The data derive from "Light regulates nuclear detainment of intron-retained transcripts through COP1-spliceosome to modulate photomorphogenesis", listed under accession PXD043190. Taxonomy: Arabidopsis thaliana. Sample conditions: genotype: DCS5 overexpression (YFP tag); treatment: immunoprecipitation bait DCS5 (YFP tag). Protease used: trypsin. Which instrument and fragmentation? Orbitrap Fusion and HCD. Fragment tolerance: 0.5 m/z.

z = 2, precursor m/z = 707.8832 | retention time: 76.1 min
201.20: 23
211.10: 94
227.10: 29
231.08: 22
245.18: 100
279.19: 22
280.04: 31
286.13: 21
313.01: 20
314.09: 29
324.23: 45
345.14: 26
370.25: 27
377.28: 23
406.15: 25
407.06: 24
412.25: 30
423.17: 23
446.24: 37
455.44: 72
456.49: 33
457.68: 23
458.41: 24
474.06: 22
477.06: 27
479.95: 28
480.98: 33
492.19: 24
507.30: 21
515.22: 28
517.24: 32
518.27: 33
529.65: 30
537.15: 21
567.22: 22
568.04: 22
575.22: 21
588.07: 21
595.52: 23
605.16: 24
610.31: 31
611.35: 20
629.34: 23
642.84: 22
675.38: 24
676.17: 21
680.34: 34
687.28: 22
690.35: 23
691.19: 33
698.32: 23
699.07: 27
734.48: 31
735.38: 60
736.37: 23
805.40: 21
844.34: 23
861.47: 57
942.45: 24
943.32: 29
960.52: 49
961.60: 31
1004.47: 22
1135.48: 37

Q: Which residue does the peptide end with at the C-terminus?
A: Leucine or isoleucine, i.e. L/I.

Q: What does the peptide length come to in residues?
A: 14 residues.

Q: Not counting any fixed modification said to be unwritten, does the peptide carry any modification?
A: Affirmative: oxidation on M1.

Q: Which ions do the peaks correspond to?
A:
245.18 → y2 +IL
455.44 → y4 +PI
446.24 → b4
517.24 → b5 +A
675.38 → b7 +AS
861.47 → b9 +EG
960.52 → b10 +V
201.20 → b2-H2O
844.34 → b9-NH3
942.45 → b10-H2O
699.07 → prec-H2O 2+
961.60 → b10 iso1

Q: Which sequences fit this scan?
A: M[Oxidation]ALNAASEGVPIIL, confident, 99%

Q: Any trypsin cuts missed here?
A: No site was missed.

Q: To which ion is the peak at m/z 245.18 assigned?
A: m/z 245.18 = y2; the last 2 residues (IL), charge 1+.

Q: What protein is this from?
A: RNA helicase (AXX17_At4g38160, A0A178US90), residues 713 to 726 (other genes whose proteins hold it: 3).